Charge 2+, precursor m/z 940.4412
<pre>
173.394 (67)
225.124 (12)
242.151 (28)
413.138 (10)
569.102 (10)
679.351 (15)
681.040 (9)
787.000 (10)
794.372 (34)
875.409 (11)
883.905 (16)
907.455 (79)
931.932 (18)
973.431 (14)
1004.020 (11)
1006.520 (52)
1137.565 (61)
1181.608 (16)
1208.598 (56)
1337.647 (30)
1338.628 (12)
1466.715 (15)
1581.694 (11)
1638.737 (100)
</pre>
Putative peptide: LQGDEEAMVLDEDFLR 0.99
PTMs: none
Monoisotopic mass: 1878.8669 Da
Mass error: +0.5 ppm
Intensity explained: 74%
Protein: Lysine--tRNA ligase (lysS, A0A0D8FV51)
Location: 422-437
Taxon: Ferrimicrobium acidiphilum
Neutral mass: 1878.868 Da
Order not shown by the fragments: G3-E5, E12-R16
Ions assigned: {"y14": 1638.737, "y7": 907.455, "y9": 1137.565, "y10": 1208.598, "y8": 1006.520, "y6": 794.372, "y11": 1337.647, "b2": 242.151, "parent-NH3++": 931.932, "y15++": 883.905, "y5": 679.351, "b9": 973.431, "b2-NH3": 225.124}

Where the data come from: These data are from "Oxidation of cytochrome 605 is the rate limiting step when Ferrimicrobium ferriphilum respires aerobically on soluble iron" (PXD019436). The sample originates from Ferrimicrobium acidiphilum DSM 19497. Sample details: run type: fraction series; strain: DSM 19497; material: cells; fraction: basic reverse phase fraction 05. The protein sample was treated with trypsin for digestion. Spectra were acquired by HCD fragmentation; the instrument was Orbitrap Fusion.